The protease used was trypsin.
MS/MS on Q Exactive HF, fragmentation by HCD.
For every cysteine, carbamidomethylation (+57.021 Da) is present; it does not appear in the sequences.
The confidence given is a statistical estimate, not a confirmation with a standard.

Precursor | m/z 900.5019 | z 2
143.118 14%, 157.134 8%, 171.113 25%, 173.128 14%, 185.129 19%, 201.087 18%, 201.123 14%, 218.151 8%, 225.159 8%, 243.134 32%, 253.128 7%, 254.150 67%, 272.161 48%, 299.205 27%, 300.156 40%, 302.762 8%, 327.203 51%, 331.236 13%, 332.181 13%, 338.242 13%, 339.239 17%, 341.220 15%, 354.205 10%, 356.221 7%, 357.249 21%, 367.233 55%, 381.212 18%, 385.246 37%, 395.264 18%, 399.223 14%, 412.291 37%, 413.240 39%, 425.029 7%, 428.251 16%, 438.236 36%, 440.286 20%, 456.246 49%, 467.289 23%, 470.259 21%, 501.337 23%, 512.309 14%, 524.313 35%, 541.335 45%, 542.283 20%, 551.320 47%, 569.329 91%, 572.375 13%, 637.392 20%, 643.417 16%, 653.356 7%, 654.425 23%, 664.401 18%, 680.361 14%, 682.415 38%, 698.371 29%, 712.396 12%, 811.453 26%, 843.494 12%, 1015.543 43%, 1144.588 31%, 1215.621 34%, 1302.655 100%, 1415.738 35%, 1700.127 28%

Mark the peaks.
y14	1302.655
b3-H2O	254.150
b4-H2O	367.233
b3	272.161
y11	1015.543
y9-H2O 2+	413.240
b4	385.246
y15	1415.738
y13	1215.621
y12	1144.588
y5	501.337
a4	357.249
b2	185.129
y7	643.417
y2-NH3	201.123
y3	331.236
y6	572.375
y9	843.494
a2	157.134
y2	218.151

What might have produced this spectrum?
LASIISAEGDAEAAGLLAK (0.90)

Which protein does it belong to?
Prohibitin 1 (Phb1, P24156), residues 208 to 226.

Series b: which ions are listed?
b2, b3 and b4.

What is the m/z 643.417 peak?
It is y7 at m/z 643.417: the last 7 residues (AAGLLAK), charge 1+.

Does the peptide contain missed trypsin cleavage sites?
Zero missed sites.